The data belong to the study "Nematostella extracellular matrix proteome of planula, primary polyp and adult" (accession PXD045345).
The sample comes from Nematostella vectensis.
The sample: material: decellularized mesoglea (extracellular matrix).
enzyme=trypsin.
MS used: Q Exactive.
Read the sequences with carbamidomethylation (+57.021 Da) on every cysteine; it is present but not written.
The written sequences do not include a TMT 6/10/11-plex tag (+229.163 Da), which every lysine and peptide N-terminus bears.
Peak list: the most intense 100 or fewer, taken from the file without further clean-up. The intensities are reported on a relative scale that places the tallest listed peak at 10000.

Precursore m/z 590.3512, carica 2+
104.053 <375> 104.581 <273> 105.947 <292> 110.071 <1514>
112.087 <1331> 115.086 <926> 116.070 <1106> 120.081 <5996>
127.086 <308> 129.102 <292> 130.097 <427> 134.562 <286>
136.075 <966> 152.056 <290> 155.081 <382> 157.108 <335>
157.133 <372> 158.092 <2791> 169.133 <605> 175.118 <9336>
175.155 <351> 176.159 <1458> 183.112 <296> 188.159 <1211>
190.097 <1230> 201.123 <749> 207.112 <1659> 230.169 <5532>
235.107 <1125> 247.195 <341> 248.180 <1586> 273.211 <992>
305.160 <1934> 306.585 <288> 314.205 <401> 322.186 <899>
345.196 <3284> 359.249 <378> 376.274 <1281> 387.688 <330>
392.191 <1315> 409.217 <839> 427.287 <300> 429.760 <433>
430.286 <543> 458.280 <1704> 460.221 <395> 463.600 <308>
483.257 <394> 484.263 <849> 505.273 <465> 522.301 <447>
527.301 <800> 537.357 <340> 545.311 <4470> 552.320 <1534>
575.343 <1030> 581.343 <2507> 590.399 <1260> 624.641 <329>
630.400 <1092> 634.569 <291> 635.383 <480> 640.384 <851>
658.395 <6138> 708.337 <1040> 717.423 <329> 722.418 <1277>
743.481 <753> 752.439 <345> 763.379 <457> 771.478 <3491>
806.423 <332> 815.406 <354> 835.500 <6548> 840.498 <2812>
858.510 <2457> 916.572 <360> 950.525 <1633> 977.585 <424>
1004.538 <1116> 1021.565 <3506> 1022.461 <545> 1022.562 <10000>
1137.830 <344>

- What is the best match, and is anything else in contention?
  DLSLLSFR
Reliability: confident, 99%

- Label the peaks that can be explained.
  112.087: Imm-R-NH3, 120.081: Imm-F, 157.108: y(1)-H2O, 158.092: y(1)-NH3, 175.118: y(1), 183.112: int. LS-H2O, 201.123: int. LS, 207.112: int. SF-CO, 230.169: whole tag, 235.107: int. SF, 305.160: y(2)-NH3, 314.205: int. LSL, 322.186: y(2), 345.196: b(1), 392.191: y(3)-NH3, 409.217: y(3), 427.287: int. LSLL, 430.286: a(2), 458.280: b(2), 505.273: y(4)-NH3, 522.301: y(4), 527.301: b(3)-H2O, 545.311: b(3), 581.343: precursor-H2O++, 630.400: a(4), 635.383: y(5), 640.384: b(4)-H2O, 658.395: b(4), 722.418: y(6), 743.481: a(5), 771.478: b(5), 835.500: y(7), 840.498: b(6)-H2O, 858.510: b(6)

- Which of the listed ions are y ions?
  y1, y2, y3, y4, y5, y6 and y7.

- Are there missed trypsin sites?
  None.